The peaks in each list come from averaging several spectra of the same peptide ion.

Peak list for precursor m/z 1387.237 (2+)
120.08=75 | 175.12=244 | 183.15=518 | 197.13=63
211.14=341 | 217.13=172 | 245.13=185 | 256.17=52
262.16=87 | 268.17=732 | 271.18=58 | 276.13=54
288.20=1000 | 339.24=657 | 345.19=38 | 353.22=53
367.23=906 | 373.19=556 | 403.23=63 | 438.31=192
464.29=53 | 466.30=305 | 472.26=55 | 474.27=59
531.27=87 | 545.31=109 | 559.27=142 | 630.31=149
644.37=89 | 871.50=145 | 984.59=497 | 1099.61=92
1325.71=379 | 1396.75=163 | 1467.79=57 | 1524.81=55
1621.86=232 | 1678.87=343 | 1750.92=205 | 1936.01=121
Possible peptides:
1) PIGVVPFQWAGPGAAPEDIGGIVAADLR (confident)
Monoisotopic mass: 2772.4599 Da; Intensity explained: 95%; Cleavages seen: 20 of 27; Protein match: Tol-Pal system protein TolB (tolB, P0A855); Position in protein: 36-63
Marked peaks: 175.12 [y1], 288.20 [y2], 403.23 [y3], 474.27 [y4], 545.31 [y5], 644.37 [y6], 871.50 [y9], 984.59 [y10], 1099.61 [y11], 1325.71 [y13], 1396.75 [y14], 1467.79 [y15], 1524.81 [y16], 1621.86 [y17], 1678.87 [y18], 1936.01 [y20], 211.14 [b2], 268.17 [b3], 367.23 [b4], 466.30 [b5], 271.18 [y2-NH3], 183.15 [a2], 339.24 [a4], 438.31 [a5], 197.13 [int. VP], 217.13 [int. PF-CO], 245.13 [int. PF], 256.17 [int. GVV], 276.13 [int. FQ], 353.22 [int. GVVP], 373.19 [int. PFQ], 472.26 [int. VPFQ], 559.27 [int. PFQW], 630.31 [int. PFQWA], 120.08 [imm(F)]

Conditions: Material from Escherichia coli was analysed. How were the ions fragmented? By HCD.